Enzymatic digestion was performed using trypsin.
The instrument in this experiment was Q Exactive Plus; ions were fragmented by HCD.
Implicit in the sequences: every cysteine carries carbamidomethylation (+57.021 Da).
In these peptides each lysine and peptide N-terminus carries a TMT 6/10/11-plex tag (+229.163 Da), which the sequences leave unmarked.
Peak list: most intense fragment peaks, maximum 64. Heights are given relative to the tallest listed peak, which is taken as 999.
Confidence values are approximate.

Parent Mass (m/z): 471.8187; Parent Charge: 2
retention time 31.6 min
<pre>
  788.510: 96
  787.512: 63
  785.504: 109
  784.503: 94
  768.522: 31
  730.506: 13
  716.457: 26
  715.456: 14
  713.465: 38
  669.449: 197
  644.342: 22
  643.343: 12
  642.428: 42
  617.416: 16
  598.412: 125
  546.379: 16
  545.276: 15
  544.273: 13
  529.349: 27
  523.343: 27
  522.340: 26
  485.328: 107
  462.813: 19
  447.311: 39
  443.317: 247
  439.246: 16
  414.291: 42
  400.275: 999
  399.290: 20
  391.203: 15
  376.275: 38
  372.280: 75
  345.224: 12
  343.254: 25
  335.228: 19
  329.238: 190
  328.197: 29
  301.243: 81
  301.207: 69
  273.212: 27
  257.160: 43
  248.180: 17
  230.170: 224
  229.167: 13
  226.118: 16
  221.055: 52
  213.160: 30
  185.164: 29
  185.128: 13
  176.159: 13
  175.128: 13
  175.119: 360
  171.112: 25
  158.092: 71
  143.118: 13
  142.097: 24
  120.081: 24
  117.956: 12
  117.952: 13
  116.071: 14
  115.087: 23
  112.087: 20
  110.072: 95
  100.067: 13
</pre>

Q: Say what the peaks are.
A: y1 at 175.119; y3 at 345.224; y5 at 529.349; y6 at 642.428; b1 at 301.207; b2 at 414.291; b3 at 485.328; b4 at 598.412; b5 at 669.449; b6 at 768.522; y1-NH3 at 158.092; y2-NH3 at 257.160; y3-NH3 at 328.197; a1 at 273.212; parent-H2O++ at 462.813; immonium R-NH3 at 112.087; cleaved tag at 230.170

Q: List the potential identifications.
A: ALAIAVR
Confidence: confident, 99%